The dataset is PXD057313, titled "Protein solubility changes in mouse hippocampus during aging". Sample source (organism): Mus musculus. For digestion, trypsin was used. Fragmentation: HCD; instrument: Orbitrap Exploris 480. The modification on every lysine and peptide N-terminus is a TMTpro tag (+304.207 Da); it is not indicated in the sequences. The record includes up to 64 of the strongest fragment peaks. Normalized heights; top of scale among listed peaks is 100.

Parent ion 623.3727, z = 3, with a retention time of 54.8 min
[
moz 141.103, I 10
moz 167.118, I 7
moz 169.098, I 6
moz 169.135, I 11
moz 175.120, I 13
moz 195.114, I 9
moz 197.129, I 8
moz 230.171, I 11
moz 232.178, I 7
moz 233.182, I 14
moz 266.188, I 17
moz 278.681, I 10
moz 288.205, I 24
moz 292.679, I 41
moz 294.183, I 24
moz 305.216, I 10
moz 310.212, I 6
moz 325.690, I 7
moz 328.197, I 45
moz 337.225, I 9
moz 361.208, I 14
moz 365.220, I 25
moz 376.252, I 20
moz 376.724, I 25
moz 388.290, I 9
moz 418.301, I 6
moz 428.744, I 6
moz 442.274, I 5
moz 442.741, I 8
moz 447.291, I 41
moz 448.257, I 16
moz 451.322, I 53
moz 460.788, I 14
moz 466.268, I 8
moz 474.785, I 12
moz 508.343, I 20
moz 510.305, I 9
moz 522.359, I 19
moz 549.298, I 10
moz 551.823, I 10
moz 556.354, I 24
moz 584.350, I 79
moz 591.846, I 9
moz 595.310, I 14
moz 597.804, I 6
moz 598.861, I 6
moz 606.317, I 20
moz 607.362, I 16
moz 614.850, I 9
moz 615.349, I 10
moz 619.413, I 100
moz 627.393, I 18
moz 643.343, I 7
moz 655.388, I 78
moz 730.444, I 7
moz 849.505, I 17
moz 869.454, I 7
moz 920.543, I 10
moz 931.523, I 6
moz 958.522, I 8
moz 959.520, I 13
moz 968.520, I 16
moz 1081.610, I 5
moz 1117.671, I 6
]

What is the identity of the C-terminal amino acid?
Lysine, i.e. K.

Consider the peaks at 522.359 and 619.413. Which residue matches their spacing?
The gap is 97.054, which matches proline (P), residue mass 97.053.

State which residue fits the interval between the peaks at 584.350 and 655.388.
It works out to 71.038, which fits alanine (A) (residue mass 71.037).

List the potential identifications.
AAHAPPVATEPAK (almost certain, 99%)

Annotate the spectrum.
y_1 451.32 | y_2 522.36 | y_3 619.41 | y_3^2 310.21 | y_6 920.54 | y_9^2 607.36 | b_1 376.25 | b_2 447.29 | b_3 584.35 | b_3^2 292.68 | b_4 655.39 | b_4^2 328.20 | b_5^2 376.72 | b_7^2 474.79 | b_8^2 510.31 | y_4-H2O 730.44 | b_9-H2O^2 551.82 | a_3 556.35 | a_4 627.39 | int AP-CO 141.10 | int PP-CO 167.12 | int AP 169.10 | int PV-CO 169.14 | int PP 195.11 | int PV 197.13 | int PPV 294.18 | int APPV 365.22 | int PPVAT 466.27 | int PPVATE 595.31 | cleaved tag 305.22